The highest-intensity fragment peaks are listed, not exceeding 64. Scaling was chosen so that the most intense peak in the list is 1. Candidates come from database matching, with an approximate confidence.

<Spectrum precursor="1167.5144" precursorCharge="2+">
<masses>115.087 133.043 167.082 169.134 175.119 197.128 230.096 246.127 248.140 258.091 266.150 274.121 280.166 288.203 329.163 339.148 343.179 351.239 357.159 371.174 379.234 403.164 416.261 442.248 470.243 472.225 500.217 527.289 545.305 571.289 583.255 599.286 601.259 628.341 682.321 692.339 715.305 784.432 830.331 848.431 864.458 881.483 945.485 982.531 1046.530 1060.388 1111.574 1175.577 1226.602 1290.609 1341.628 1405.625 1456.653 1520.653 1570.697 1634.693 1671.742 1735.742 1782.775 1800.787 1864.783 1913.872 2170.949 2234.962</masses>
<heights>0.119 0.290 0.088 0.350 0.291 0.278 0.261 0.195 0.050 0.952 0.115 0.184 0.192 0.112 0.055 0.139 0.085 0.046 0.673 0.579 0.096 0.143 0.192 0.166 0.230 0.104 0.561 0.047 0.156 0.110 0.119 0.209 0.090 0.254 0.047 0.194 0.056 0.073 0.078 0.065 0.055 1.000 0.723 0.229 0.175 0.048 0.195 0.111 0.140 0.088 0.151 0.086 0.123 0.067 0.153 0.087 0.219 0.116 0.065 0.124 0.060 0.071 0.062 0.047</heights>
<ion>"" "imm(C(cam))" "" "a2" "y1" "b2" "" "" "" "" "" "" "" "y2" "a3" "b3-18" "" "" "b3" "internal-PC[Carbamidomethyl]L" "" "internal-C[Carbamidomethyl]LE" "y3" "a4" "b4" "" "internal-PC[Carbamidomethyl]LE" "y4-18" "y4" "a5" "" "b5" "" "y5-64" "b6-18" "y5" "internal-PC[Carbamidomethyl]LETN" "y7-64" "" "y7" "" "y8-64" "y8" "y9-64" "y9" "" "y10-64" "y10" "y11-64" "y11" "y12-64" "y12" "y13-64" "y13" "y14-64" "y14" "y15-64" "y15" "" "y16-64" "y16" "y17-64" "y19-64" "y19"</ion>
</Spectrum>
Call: VPC[Carbamidomethyl]LETNDDDETPGVM[Oxidation]EQLR, probability 99%
Modifications: carbamidomethylation on C3 and oxidation on M16 | Calculated monoisotopic mass: 2333.0151 Da | Cleavages seen: 18 of 19 | Precursor neutral mass: 2333.014 Da | Order taken from the database: G14-V15

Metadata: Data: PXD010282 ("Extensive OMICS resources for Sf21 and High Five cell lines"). Species listed for the study: Spodoptera frugiperda and Trichoplusia ni. Sample details: strain: Sf21; material: cells; extract: tryptic peptides, high pH reversed-phase prefractionated; method: MaxQuant Andromeda peak list, HCD FTMS. Peptides were generated by digestion with trypsin. Fragment peaks have been charge-reduced to 1+ wherever their charge could be determined.